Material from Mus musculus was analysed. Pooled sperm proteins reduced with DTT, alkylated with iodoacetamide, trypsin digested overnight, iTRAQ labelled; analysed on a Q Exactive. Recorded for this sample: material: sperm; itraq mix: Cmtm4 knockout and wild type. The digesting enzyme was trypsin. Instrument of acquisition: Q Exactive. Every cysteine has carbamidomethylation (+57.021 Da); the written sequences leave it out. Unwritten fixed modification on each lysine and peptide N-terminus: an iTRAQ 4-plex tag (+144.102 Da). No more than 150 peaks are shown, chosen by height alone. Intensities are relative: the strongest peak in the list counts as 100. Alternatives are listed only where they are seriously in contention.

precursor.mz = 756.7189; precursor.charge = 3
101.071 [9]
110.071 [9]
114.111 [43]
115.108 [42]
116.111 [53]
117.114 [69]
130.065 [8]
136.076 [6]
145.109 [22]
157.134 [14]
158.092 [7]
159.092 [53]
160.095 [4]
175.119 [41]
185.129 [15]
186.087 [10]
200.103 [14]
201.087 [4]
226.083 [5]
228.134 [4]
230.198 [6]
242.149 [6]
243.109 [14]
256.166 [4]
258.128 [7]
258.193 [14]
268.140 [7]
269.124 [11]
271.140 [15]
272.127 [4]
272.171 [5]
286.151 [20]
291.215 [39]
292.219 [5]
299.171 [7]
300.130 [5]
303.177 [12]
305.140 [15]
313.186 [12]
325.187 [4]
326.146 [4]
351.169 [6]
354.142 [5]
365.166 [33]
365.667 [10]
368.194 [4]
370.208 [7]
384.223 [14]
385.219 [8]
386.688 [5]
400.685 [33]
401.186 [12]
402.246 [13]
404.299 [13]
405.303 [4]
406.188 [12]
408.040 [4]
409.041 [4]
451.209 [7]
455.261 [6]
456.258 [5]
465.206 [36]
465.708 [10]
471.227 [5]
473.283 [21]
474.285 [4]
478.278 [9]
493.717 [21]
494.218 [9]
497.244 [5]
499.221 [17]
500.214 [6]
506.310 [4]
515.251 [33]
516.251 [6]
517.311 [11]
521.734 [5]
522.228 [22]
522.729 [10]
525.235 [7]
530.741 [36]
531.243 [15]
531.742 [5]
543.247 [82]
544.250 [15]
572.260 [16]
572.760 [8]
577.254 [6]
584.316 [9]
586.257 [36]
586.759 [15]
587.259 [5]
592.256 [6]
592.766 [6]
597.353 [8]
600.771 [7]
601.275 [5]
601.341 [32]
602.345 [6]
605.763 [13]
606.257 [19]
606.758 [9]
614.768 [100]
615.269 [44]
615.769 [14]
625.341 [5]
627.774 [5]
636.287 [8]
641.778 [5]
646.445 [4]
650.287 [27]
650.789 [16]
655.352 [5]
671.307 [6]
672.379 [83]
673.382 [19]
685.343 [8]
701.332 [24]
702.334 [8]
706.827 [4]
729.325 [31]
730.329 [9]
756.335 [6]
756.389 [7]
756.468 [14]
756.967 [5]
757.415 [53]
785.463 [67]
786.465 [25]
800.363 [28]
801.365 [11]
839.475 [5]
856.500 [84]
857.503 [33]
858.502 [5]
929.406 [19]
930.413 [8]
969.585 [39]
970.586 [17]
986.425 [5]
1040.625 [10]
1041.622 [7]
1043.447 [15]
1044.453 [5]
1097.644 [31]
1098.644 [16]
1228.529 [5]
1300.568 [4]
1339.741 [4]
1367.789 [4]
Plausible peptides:
#1 CTHWAEGGQGALALAQAVQR (very strong, 99%)
Modifications: only the fixed ones; Chemical formula: C94[13C]3H154N31[15N]O29S; Precursor error: -0.1 ppm; Share of listed intensity explained: 80%; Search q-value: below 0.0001; Source protein: C-1-tetrahydrofolate synthase, cytoplasmic (Mthfd1, Q922D8); Observed mass: 2267.135 Da; Order taken from the database: none
Fragment matches: 175.119 y1, 303.177 y2, 402.246 y3, 473.283 y4, 601.341 y5, 672.379 y6, 785.463 y7, 856.500 y8, 969.585 y9, 1040.625 y10, 1097.644 y11, 1339.741 y14, 305.140 b1, 406.188 b2, 543.247 b3, 272.127 b3++, 729.325 b4, 365.166 b4++, 800.363 b5, 400.685 b5++, 929.406 b6, 465.206 b6++, 986.425 b7, 493.717 b7++, 1043.447 b8, 522.228 b8++, 586.257 b9++, 1228.529 b10, 614.768 b10++, 650.287 b11++, 706.827 b12++, 158.092 y1-NH3, 286.151 y2-NH3, 385.219 y3-NH3, 456.258 y4-NH3, 584.316 y5-NH3, 655.352 y6-NH3, 839.475 y8-NH3, 525.235 b3-H2O, 577.254 b9-H2O++, 605.763 b10-H2O++, 606.257 b10-NH3++, 641.778 b11-NH3++, 515.251 a3, 701.332 a4, 157.134 int AL-CO, 185.129 int AL, 186.087 int GQ, 200.103 int AQ, 201.087 int AE, 228.134 int VQ, 242.149 int GAL, 243.109 int GGQ, 256.166 int ALA, 271.140 int AQA, 299.171 int QAV, 300.130 int GGQG, 313.186 int LAQ, 370.208 int QGAL, 384.223 int ALAQ, 101.071 imm Q, 110.071 imm H, 159.092 imm W, 145.109 tag ion, 114.111 tag reporter, 115.108 tag reporter, 116.111 tag reporter, 117.114 tag reporter, 160.095 imm W isotope, 365.667 b4++ isotope, 401.186 b5++ isotope, 465.708 b6++ isotope, 474.285 y4 isotope, 494.218 b7++ isotope, 516.251 a3 isotope, 522.729 b8++ isotope, 544.250 b3 isotope, 586.759 b9++ isotope, 587.259 b9++ 2nd isotope, 602.345 y5 isotope, 606.758 b10-NH3++ isotope, 615.269 b10++ isotope, 615.769 b10++ 2nd isotope, 650.789 b11++ isotope, 673.382 y6 isotope, 702.334 a4 isotope, 730.329 b4 isotope, 786.465 y7 isotope, 801.365 b5 isotope, 857.503 y8 isotope, 858.502 y8 2nd isotope, 930.413 b6 isotope, 970.586 y9 isotope, 1041.622 y10 isotope, 1044.453 b8 isotope, 1098.644 y11 isotope